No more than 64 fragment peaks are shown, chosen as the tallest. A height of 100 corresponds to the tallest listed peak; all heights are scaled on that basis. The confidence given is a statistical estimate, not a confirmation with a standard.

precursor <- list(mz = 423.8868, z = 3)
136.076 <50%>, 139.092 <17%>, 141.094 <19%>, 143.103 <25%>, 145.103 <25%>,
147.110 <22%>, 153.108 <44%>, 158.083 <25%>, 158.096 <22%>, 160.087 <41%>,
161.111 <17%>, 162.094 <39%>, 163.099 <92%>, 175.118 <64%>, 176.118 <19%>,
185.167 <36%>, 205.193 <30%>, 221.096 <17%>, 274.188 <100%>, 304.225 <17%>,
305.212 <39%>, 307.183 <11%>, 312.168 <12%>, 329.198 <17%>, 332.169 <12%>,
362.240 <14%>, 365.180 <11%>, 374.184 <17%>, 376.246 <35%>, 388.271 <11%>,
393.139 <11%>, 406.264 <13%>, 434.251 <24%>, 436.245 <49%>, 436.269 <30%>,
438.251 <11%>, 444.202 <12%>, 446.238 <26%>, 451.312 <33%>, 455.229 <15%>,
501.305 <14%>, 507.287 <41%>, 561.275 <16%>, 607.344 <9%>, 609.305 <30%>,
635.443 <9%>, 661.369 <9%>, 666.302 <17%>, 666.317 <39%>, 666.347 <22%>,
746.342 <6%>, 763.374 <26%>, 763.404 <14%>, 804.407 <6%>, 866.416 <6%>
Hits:
1. [iTRAQ8plex]-MAPGYGDVR (99%)
Modified residues: an iTRAQ 8-plex tag on the N-terminus | Chemical formula: C48[13C]7H88N15[15N]O16S | Calculated mass: 1268.6490 Da | Error: -8.2 ppm | Bonds covered: 7 of 8 | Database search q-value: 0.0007 | Protein: Trafficking protein particle complex subunit 13 (TRAPPC13, A0ABI7ZJT5) | Position in protein: 299-307 | Taxon: Felis catus | Precursor neutral mass: 1268.639 Da | Order not fixed by the main ion series: G6-D7
Peak labels:
imm(Y) 136.08
y1+ 175.12
y2+ 274.19
tag ion 305.21
internal-GYGD 393.14
b1+ 436.25
y4+ 446.24
b2+ 507.29
y5+ 609.31
b4+ 661.37
y6+ 666.32
y7-NH3+ 746.34
y7+ 763.37

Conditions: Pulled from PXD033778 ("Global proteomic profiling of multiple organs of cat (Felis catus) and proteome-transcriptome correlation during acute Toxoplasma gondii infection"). The sample analysed here came from Felis catus. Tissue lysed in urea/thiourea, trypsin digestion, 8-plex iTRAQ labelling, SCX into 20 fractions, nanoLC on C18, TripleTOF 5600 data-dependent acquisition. Conditions of this sample: time: 7 days post-infection. The digest was prepared with trypsin. Data were collected on TripleTOF 5600.